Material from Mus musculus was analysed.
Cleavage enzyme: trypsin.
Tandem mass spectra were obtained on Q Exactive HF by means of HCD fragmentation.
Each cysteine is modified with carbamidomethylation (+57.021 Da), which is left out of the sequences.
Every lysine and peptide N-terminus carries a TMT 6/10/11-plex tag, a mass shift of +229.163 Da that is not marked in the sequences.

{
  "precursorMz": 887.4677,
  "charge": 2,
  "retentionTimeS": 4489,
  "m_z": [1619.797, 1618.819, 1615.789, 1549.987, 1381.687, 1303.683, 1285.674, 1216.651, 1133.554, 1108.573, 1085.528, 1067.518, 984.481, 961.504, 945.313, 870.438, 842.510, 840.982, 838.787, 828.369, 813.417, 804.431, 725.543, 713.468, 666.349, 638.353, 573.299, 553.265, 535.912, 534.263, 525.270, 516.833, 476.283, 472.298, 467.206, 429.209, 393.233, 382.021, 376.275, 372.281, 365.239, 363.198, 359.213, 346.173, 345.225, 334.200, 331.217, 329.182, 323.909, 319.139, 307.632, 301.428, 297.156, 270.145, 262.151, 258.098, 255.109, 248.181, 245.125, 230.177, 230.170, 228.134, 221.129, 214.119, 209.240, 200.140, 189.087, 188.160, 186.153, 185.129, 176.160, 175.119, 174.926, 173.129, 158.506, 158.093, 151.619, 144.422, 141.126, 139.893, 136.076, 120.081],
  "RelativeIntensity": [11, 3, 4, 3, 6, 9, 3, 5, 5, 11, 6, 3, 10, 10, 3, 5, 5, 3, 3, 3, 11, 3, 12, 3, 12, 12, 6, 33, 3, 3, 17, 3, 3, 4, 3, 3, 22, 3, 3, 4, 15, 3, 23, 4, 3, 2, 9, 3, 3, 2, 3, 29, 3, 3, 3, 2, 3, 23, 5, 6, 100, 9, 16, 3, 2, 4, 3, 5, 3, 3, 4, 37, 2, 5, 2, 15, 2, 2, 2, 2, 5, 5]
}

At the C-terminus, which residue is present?
Residue: arginine (R).

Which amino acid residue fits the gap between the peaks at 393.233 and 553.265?
The step is 160.032; cysteine (C) with carbamidomethylation has residue mass 160.031 and matches it.

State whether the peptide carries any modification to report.
None to report.

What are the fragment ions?
175.12  y1
262.15  y2
363.20  y3
476.28  y4
961.50  y9
1108.57  y10
1381.69  y12
393.23  b1
553.27  b2
666.35  b3
813.42  b4
870.44  b5
984.48  b6
1085.53  b7
158.09  y1-NH3
245.13  y2-NH3
346.17  y3-NH3
573.30  y5-NH3
1067.52  b7-H2O
365.24  a1
525.27  a2
638.35  a3
319.14  internal-FGN
329.18  internal-NLT
429.21  internal-NTVN
120.08  Imm-F
136.08  Imm-Y
230.17  tag ion

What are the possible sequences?
YCLFGNTVNLTSR
ID confidence: 99%
Probable co-eluting peptide: EISSTGEEALALAVR/2 at m/z 887.99, with y3 345.23, b2 472.30, y7 713.47, b6 804.43, y8 842.51, b9 1133.55, y12 1216.65, y13 1303.68